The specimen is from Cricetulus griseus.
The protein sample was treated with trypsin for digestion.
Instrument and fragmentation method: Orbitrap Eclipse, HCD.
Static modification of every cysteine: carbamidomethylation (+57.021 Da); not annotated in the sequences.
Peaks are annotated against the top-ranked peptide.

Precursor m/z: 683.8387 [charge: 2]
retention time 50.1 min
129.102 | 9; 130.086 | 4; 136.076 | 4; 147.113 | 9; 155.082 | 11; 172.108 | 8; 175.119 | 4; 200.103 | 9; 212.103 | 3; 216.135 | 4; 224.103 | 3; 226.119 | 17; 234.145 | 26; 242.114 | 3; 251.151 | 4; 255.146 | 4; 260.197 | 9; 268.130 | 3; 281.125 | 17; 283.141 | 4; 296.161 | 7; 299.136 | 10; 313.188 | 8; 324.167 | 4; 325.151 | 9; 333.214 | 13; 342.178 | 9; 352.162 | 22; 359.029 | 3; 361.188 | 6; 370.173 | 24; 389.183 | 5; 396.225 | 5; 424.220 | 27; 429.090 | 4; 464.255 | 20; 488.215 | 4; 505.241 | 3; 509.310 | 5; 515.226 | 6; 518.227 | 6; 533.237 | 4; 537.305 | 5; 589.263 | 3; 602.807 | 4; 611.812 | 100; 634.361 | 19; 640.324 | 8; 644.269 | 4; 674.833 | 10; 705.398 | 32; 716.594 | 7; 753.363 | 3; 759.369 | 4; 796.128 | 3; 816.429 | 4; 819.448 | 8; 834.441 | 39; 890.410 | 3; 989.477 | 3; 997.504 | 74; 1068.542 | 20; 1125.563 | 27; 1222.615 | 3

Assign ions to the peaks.
* 129.102 = y_1-H2O+
* 130.086 = y_1-NH3+
* 136.076 = immonium Y
* 147.113 = y_1+
* 155.082 = int(GP)
* 212.103 = int(GPG)
* 216.135 = y_2-H2O+
* 224.103 = b_3-H2O+
* 226.119 = int(PGA)
* 234.145 = y_2+
* 242.114 = b_3+
* 281.125 = b_4-H2O+
* 283.141 = int(GPGA)
* 299.136 = b_4+
* 333.214 = y_3+
* 342.178 = a_5+
* 352.162 = b_5-H2O+
* 370.173 = b_5+
* 389.183 = int(PGAY)
* 464.255 = y_4+
* 505.241 = a_6+
* 515.226 = b_6-H2O+
* 518.227 = int(PGAYE)
* 533.237 = b_6+
* 589.263 = int(PGAYEA)
* 602.807 = y_12-H2O++
* 611.812 = y_12++
* 634.361 = y_6+
* 640.324 = y_13++
* 644.269 = b_7-H2O+
* 674.833 = precursor-H2O++
* 705.398 = y_7+
* 816.429 = y_8-H2O+
* 834.441 = y_8+
* 997.504 = y_9+
* 1068.542 = y_10+
* 1125.563 = y_11+
* 1222.615 = y_12+

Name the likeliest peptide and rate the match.
1) SGPGAYEAGIMVSK - 0.99